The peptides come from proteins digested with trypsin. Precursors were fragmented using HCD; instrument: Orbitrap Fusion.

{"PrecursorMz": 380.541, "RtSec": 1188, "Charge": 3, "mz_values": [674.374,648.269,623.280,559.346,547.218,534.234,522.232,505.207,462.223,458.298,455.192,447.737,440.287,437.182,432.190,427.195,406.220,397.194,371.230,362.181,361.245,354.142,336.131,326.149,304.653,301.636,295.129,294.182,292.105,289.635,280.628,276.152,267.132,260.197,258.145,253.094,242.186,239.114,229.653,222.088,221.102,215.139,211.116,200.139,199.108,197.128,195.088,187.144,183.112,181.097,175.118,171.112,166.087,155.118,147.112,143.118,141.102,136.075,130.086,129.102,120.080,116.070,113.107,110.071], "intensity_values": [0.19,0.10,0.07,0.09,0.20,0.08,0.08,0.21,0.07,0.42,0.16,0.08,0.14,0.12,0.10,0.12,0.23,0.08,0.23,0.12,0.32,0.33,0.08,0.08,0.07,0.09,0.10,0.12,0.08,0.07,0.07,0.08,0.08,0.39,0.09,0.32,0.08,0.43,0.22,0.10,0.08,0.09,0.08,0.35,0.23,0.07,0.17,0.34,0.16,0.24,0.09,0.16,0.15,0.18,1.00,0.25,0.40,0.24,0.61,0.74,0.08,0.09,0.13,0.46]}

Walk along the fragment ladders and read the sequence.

Charge 3+ and m/z 380.541 put the neutral mass of the precursor at 1138.601 Da.

For the y series, read from the C-terminus and start from water plus a proton (19.018):
y1 147.112: +128.094 = K
y2 260.197: +113.085 = L/I
y3 361.245: +101.048 = T
y4 458.298: +97.053 = P
y5 559.346: +101.048 = T
y6 674.374: +115.028 = D
End of the y ladder to MH+: 465.23 = an open gap

Putting the steps together: [465.23]DTPTLK. This is not a full sequence. L = Leu or Ile.

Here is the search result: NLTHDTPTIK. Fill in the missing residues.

465.23 Da is NLTH, whose residues add up to 465.234.
Calculated mass 1138.598 Da; observed 1138.601 Da.

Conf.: 0.99
Assignments: 147.112 = y1+, 129.102 = y1-H2O+, 130.086 = y1-NH3+, 110.071 = imm. H, 458.298 = y4+, 260.197 = y2+, 200.139 = a2+, 354.142 = int(THD), 361.245 = y3+, 406.220 = y7++, 229.653 = y4++, 674.374 = y6+, 455.192 = int(THDT), 440.287 = y4-H2O+, 559.346 = y5+, 336.131 = int(THD-H2O), 447.737 = y8-H2O++, 242.186 = y2-H2O+